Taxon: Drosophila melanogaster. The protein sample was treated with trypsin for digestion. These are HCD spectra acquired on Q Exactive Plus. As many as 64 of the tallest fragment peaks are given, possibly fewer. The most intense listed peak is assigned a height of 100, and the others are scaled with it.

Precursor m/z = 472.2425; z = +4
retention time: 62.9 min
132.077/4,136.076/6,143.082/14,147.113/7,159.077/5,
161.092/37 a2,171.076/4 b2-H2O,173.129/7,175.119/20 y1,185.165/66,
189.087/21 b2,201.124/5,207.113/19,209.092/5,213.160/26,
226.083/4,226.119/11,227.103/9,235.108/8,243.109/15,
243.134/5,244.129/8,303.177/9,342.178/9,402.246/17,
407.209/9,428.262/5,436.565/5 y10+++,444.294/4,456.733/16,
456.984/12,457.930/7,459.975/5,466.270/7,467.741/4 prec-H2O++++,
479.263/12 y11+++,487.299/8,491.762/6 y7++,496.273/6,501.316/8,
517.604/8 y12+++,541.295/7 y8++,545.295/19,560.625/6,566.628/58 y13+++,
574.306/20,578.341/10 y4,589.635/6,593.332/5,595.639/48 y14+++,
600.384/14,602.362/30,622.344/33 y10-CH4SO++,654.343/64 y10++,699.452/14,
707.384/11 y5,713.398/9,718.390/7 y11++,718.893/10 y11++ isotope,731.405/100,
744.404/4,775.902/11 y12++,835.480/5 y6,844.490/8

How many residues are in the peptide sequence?
Peptide length = 15 residues.

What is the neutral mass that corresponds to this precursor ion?
1884.941 Da [(m/z − 1.00728) × 4].

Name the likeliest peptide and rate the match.
TSFDKPEVM[+15.9949]KEQFKR
Posterior probability: 0.99
Probably co-isolated: VIETVVQR [z=2] - 213.160 = b2, 303.177 = y2, 402.246 = y3, 501.316 = y4, 602.362 = y5, 731.405 = y6, 844.490 = y7